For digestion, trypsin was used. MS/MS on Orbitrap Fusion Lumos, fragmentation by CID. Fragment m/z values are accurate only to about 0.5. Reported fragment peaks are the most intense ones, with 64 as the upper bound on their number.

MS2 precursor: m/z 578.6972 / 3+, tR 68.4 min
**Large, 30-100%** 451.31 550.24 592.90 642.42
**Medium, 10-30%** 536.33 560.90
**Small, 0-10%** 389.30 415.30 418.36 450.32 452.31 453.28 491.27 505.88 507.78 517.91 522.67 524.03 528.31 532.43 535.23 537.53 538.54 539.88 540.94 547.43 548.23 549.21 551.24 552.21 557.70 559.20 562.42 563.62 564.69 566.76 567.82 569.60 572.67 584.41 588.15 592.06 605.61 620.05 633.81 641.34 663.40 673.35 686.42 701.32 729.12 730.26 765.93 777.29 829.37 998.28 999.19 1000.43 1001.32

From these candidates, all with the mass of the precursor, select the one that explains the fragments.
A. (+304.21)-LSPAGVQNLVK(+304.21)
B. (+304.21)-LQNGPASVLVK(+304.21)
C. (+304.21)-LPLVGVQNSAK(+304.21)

(+304.21)-LSPAGVQNLVK(+304.21) (A).

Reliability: confident
Fragment annotation: b9++ 592.90 | b10++ 642.42 | y1 451.31 | y2 550.24 | b8++ 536.33 | y8++ 566.76 | b6++ 415.30 | y2 13C 551.24 | y1 13C 452.31 | b6 829.37 | b1 418.36 | y3 663.40